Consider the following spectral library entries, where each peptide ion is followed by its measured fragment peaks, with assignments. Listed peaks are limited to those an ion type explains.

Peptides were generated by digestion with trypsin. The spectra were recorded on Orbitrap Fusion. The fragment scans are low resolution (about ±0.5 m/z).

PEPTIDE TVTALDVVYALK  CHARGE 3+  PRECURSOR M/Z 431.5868
    (920.6, 24) (y8)
    (807.6, 35) (y7)
    (800.5, 19) (b8 isotope)
    (799.5, 48) (b8)
    (781.5, 25) (b8-H2O)
    (701.5, 99) (b7 isotope)
    (700.5, 328) (b7)
    (693.5, 30) (y6 isotope)
    (692.5, 84) (y6)
    (683.4, 23) (b7-H2O isotope)
    (682.5, 88) (b7-H2O)
    (602.4, 134) (b6 isotope)
    (601.4, 402) (b6)
    (594.5, 166) (y5 isotope)
    (593.5, 669) (y5)
    (573.9, 44) (b11 2+)
    (546.9, 248) (y10 2+)
    (517.4, 70) (b10 2+)
    (495.4, 245) (y4 isotope)
    (494.4, 1000) (y4)
    (487.3, 14) (b5 isotope)
    (486.4, 64) (b5)
    (481.9, 84) (b9 2+)
    (469.3, 13) (b5-H2O isotope)
    (468.4, 53) (b5-H2O)
    (404.3, 77) (y7 2+)
    (400.3, 475) (b8 2+)
    (391.3, 93) (b8-H2O 2+)
    (373.2, 37) (b4)
    (350.8, 201) (b7 2+)
    (346.8, 161) (y6 2+)
    (331.3, 90) (y3)
    (297.3, 192) (y5 2+)
    (260.3, 55) (y2)
    (247.7, 87) (y4 2+)
    (201.2, 77) (b2)
    (173.2, 57) (a2)
Assignment confidence: almost certain